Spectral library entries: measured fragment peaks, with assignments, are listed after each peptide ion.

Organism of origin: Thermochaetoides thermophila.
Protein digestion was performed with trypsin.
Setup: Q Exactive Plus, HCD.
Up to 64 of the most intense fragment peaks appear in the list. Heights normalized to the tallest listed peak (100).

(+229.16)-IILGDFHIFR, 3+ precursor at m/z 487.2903
[110.07, 50] [Imm-H];
[112.09, 2] [Imm-R-NH3];
[120.08, 35] [Imm-F];
[158.09, 3] [y(1)-NH3];
[166.06, 4];
[173.46, 6];
[173.47, 5];
[175.12, 20] [y(1)];
[190.10, 2];
[198.11, 2];
[199.18, 2] [int(IL-CO)];
[212.12, 2];
[223.15, 7] [int(HI-CO)];
[227.17, 2] [int(IL)];
[230.17, 12] [tag ion];
[233.16, 4] [int(IF-CO)];
[245.18, 9];
[251.15, 5] [int(HI)];
[257.14, 5] [int(FH-CO)];
[261.16, 2] [int(IF)];
[268.11, 5];
[285.13, 15] [int(FH)];
[286.67, 53] [y(4) 2+];
[305.16, 6] [y(2)-NH3];
[308.70, 2];
[315.26, 10] [a(1)];
[322.19, 27] [y(2)];
[342.25, 1];
[343.25, 35] [b(1)];
[360.20, 20] [y(5) 2+];
[376.28, 2];
[380.21, 2];
[398.22, 3] [int(FHI)];
[417.72, 2] [y(6) 2+];
[418.24, 3] [y(3)-NH3];
[428.34, 5] [a(2)];
[435.27, 70] [y(3)];
[446.23, 2] [y(7) 2+];
[455.33, 1];
[456.34, 49] [b(2)];
[457.18, 2] [int(GDFH)];
[481.29, 4] [p-H2O 3+];
[490.30, 4];
[499.31, 1];
[499.81, 2];
[513.30, 2] [b(7) 2+];
[513.80, 3] [b(7) 2+ isotope];
[555.30, 4] [y(4)-NH3];
[569.42, 13] [b(3)];
[570.26, 3];
[572.33, 34] [y(4)];
[626.44, 11] [b(4)];
[644.47, 2];
[669.49, 4];
[719.40, 14] [y(5)];
[740.47, 5];
[741.47, 100] [b(5)];
[834.42, 6] [y(6)];
[860.54, 11] [a(6)];
[873.43, 2] [y(7)-H2O];
[888.54, 23] [b(6)];
[891.45, 18] [y(7)];
[1004.53, 7] [y(8)];
[1117.61, 5] [y(9)]
How sure: 0.99

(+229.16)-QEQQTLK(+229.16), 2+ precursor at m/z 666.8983
[110.07, 4];
[173.15, 7];
[173.46, 12];
[175.12, 4];
[176.16, 3];
[186.15, 3];
[229.17, 3];
[230.17, 59] [tag ion];
[239.09, 3];
[248.18, 14];
[285.01, 3];
[307.68, 3];
[321.68, 4];
[322.18, 3];
[330.23, 10] [a(1)];
[355.07, 4];
[358.23, 30] [b(1)];
[359.03, 19];
[376.27, 41] [y(1)];
[447.31, 3];
[448.24, 8];
[459.28, 5] [a(2)];
[487.27, 31] [b(2)];
[489.36, 16] [y(2)];
[515.30, 3];
[587.33, 6] [a(3)];
[590.41, 22] [y(3)];
[602.37, 9];
[605.88, 3];
[614.38, 8];
[614.89, 75];
[615.33, 19] [b(3)];
[644.88, 16];
[657.89, 22] [p-H2O 2+];
[658.39, 56] [p-NH3 2+];
[700.45, 3] [y(4)-H2O];
[701.44, 4] [y(4)-NH3];
[715.39, 6] [a(4)];
[718.46, 18] [y(4)];
[743.39, 23] [b(4)];
[770.39, 7];
[816.45, 3];
[828.52, 3] [y(5)-H2O];
[829.49, 6] [y(5)-NH3];
[844.43, 21] [b(5)];
[846.52, 26] [y(5)];
[865.45, 5];
[881.48, 7];
[929.52, 4] [a(6)];
[939.51, 6] [b(6)-H2O];
[957.52, 23] [b(6)];
[974.55, 3];
[975.57, 35] [y(6)];
[1071.64, 4];
[1074.64, 3];
[1086.60, 5];
[1103.62, 23];
[1157.65, 6];
[1158.64, 10];
[1160.65, 15];
[1174.66, 24];
[1175.66, 77];
[1177.67, 89];
[1178.67, 100]
How sure: 0.99